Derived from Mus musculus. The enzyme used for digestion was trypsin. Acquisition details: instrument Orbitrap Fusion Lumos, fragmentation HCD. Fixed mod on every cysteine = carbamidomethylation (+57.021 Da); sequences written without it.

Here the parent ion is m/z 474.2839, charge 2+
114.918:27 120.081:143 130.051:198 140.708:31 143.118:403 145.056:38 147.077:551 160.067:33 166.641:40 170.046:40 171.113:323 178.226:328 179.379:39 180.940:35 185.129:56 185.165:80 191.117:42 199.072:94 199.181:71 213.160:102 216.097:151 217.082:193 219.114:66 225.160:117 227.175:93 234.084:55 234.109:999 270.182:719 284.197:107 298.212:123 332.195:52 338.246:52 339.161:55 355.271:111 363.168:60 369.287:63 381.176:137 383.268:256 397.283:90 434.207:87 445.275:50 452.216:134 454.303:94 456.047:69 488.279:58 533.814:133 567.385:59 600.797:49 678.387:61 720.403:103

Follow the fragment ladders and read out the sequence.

With m/z 474.2839 and charge 2+, the precursor has a neutral mass of 946.553 Da.

For the y series, read from the C-terminus and start from water plus a proton (19.018):
y1 147.077: +128.059 = Q
y2 234.109: +87.032 = S
y3 381.176: +147.067 = F
y4 452.216: +71.040 = A
y6 678.387: +226.171 = a gap consistent with L/I + L/I
Beyond the last y ion, up to the whole peptide (MH+): 269.17 = a gap that may be L/I + R (this step gives no order)

b ladder, starting at 1.007 for a proton, read from the N-terminus:
b2 171.113: +170.106 = a gap that may be A + V, or G + L/I (this step gives no order)
b3 270.182: +99.069 = V
b4 383.268: +113.086 = L/I
b6 567.385: +184.117 = a gap that may be A + L/I (this step gives no order)
What is left from the last b ion to MH+ less water: 362.16 = an unread stretch

The complement of y 452.216 lies 113.08 from b 383.268: L/I

That gives <170.106>VLLAFSQ; these steps do not settle the rest. I and L are not distinguished.

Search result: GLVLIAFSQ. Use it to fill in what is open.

GL weighs 170.106, for the gap of 170.106.
Calculated mass 946.549 Da; observed 946.553 Da.

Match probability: 0.99
Assigned peaks: y2 = 234.109; b3 = 270.182; y1 = 147.077; a2 = 143.118; b2 = 171.113; b4 = 383.268; y1-NH3 = 130.051; y2-NH3 = 217.082; y2-H2O = 216.097; F immonium = 120.081; y3 = 381.176; y4 = 452.216; int. LIA = 298.212; a4 = 355.271; int. LV = 213.160; int. LI = 227.175; int. VLIA = 397.283; y4-H2O = 434.207; int. LV-CO = 185.165; int. LI-CO = 199.181; int. AF = 219.114; y6 = 678.387; y3-H2O = 363.168; b6 = 567.385; int. IA = 185.129; int. AF-CO = 191.117